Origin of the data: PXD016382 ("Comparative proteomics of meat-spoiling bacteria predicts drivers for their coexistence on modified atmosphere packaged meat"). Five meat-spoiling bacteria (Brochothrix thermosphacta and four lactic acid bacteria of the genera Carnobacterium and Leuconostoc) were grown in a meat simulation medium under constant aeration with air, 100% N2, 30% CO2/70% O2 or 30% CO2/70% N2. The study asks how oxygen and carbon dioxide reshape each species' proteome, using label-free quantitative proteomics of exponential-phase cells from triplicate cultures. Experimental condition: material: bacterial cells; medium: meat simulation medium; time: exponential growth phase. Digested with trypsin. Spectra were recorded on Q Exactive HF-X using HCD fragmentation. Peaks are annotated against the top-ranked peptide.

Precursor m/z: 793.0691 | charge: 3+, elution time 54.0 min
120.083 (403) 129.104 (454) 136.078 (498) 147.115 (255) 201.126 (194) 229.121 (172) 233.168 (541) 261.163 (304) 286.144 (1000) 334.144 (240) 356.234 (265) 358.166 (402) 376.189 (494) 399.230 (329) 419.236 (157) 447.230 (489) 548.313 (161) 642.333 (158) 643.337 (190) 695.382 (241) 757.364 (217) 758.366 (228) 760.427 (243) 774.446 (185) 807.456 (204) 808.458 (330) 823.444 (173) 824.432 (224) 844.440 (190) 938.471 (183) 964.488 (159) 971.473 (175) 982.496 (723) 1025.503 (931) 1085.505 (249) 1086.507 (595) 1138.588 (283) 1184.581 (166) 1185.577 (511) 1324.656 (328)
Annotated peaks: immonium F (120.083), y1-H2O (129.104), immonium Y (136.078), y1 (147.115), b4 (356.234), y6 (548.313), y7 (695.382), y8 (824.432), b8 (844.440), y10-H2O (964.488), y10 (982.496)
Proposed peptides: {"GGKLPEFDYTSSLGTEFATAASK": "60%"}
Precursor neutral mass: 2376.185 Da